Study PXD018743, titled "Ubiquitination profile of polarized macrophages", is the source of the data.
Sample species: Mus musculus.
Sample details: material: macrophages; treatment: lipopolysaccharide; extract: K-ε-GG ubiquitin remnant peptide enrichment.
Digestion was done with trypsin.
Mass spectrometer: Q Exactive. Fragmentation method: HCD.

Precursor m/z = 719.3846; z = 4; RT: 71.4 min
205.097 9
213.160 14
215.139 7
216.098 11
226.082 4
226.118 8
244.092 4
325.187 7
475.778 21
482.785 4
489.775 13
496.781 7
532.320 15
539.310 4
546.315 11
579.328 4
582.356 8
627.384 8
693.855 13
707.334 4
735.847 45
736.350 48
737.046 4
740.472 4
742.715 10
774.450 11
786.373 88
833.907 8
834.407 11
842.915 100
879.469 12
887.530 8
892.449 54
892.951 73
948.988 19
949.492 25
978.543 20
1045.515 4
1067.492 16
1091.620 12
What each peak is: 1067.492 -> y10, 707.334 -> y12++, 735.847 -> y13++, 786.373 -> y14++, 842.915 -> y15++, 892.449 -> y16++, 948.988 -> y17++, 205.097 -> b2, 879.469 -> b8, 978.543 -> b9, 489.775 -> b9++, 1091.620 -> b10, 546.315 -> b10++, 833.907 -> y15-H2O++, 834.407 -> y15-NH3++, 213.160 -> internal-VI, 215.139 -> internal-LT, 216.098 -> internal-TN, 736.350 -> y13++ M+1, 892.951 -> y16++ M+1, 949.492 -> y17++ M+1
Shortlist:
  GFFKKGDVVIVLTGW[Trp->Kynurenin]RPGSGFTNTMR	40%
Observed mass: 2873.509 Da